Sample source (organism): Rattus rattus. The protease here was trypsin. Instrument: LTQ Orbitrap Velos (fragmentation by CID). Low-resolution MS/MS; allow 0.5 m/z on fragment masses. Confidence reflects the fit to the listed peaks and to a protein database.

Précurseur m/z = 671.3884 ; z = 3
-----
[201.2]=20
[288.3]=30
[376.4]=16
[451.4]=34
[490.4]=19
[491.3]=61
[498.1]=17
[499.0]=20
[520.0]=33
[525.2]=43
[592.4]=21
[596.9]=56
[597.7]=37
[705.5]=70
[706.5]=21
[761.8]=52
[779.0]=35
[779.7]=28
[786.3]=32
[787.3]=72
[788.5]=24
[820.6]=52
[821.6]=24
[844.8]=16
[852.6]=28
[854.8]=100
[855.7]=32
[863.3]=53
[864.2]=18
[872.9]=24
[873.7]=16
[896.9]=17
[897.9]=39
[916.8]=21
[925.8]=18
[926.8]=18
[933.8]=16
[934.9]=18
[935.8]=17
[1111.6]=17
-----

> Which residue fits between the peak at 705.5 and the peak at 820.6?
Peak-to-peak difference 115.1; matches aspartate (D), residue mass 115.0.

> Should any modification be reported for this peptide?
Yes, record an iTRAQ 8-plex tag on the N-terminus and an iTRAQ 8-plex tag on K9.

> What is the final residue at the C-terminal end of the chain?
Arginine, written R.

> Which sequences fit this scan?
* (itraq8)-ADTIDTIEK(itraq8)EIR | 0.95

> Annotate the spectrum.
y2 at 288.3, b1 at 376.4, b2 at 491.3, b3 at 592.4, y7++ at 596.9, b4 at 705.5, b4 isotope at 706.5, y10++ at 761.8, b5 at 820.6, b5 isotope at 821.6, b10++ at 863.3

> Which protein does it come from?
Ubiquitin carboxyl-terminal hydrolase 15 (Usp15, Q9R085, Rattus norvegicus), residues 155 to 166.

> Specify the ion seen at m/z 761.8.
The signal at m/z 761.8 is annotated y10++: the last 10 residues (TIDTIEKEIR), charge 2+.